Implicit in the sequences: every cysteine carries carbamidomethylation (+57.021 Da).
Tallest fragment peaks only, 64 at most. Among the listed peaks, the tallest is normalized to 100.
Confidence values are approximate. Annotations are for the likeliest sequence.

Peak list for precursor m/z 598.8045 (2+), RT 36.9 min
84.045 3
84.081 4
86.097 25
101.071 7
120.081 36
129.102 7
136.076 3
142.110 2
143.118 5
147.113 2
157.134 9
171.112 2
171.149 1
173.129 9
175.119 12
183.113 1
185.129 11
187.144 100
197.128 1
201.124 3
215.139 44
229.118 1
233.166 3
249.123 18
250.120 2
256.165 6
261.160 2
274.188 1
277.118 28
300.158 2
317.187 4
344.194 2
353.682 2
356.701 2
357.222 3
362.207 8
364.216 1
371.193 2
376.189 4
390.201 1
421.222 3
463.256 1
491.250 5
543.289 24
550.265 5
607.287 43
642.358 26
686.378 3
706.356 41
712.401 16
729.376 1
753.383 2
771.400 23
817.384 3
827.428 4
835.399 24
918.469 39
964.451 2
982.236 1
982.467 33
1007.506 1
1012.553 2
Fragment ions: y1 +R = 175.119; y2 +V = 274.188; y3 +M(ox) = 421.222; y4 +E = 550.265; y5 +G = 607.287; y6 +V = 706.356; y6^2 = 353.682; y7 +E = 835.399; y8 +F = 982.467; b2 +TL = 215.139; b3 +F = 362.207; b4 +E = 491.250; y3-CH4SO = 357.222; y5-CH4SO = 543.289; y6-CH4SO = 642.358; y7-CH4SO = 771.400; y7-H2O = 817.384; y8-CH4SO = 918.469; y8-H2O = 964.451; b2-H2O = 197.128; b3-H2O = 344.194; a2 = 187.144; a4 = 463.256; internal EV-CO = 201.124; internal EV = 229.118; internal LF-CO = 233.166; internal FE-CO = 249.123; internal LF = 261.160; internal FE = 277.118; internal FEV = 376.189; internal LFE = 390.201; immonium E-H2O = 84.045; immonium L/I = 86.097; immonium F = 120.081
Interpretation: TLFEVGEM(ox)VR
Match probability: 99%
Other candidates: none found
Elemental formula: C52H85N13O17S
Mass error: +3.1 ppm
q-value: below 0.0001
Order not shown by the fragments: T1-L2

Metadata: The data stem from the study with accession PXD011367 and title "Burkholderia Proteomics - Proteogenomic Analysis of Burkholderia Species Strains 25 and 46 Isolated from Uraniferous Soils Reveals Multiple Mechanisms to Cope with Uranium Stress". The sample analysed here came from Burkholderia sp. H5.7(2011). Sample details: strain: SRS-46; genome: SAMN08567954; material: cells; treatment: untreated (no uranium); dose: 0 µM uranium; time: 1 day; medium: 4 M medium with 0.04% yeast extract. Protease used: trypsin. Instrument used: Q Exactive.